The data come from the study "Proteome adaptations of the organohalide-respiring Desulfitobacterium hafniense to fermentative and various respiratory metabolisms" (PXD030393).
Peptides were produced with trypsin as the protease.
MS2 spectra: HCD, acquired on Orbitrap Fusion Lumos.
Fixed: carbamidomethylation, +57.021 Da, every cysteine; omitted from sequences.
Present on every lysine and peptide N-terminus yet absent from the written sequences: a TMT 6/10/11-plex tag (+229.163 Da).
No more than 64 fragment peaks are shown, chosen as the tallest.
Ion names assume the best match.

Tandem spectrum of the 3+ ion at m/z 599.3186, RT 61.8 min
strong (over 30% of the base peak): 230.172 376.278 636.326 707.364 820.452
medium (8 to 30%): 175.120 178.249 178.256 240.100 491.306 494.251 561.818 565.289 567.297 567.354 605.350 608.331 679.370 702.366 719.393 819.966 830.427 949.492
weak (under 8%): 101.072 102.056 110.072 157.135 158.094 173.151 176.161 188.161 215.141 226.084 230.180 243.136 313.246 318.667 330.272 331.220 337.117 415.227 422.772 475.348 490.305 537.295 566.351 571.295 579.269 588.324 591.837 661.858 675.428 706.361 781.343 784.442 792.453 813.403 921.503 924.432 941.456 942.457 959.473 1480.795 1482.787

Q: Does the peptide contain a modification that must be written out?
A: Yes, report dioxidation on M2.

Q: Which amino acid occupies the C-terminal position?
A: Residue: lysine (K).

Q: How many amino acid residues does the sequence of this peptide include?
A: It has 12 residues.

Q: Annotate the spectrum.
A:
- y1 +K, 376.278
- y2 +D, 491.306
- y3 +N, 605.350
- y4 +N, 719.393
- b1 +T, 331.220
- b2 +M(diox), 494.251
- b3 +A, 565.289
- b4 +A, 636.326
- b5 +A, 707.364
- b6 +I, 820.452
- b7 +E, 949.492
- y3-NH3, 588.324
- y4-NH3, 702.366
- y5-NH3, 830.427
- y5-H2O++, 415.227
- y6-NH3, 959.473
- a3, 537.295
- a4, 608.331
- a5, 679.370
- a6, 792.453
- a7, 921.503
- IE-CO internal, 215.141
- IE internal, 243.136
- Imm-Q, 101.072
- Imm-E, 102.056
- cleaved tag, 230.172

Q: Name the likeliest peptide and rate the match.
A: TM(diox)AAAIEQNNDK
Certainty: 90%
Runners-up: -

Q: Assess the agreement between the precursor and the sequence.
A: The error is +8.5 ppm, given a calculated m/z of 599.3135.

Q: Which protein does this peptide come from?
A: Proline--tRNA ligase (proS, B8FR28), residues 450 to 461.

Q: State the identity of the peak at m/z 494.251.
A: That peak, m/z 494.251, is b2: the first 2 residues (TM), charge 1+.

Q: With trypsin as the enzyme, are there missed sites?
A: No, none.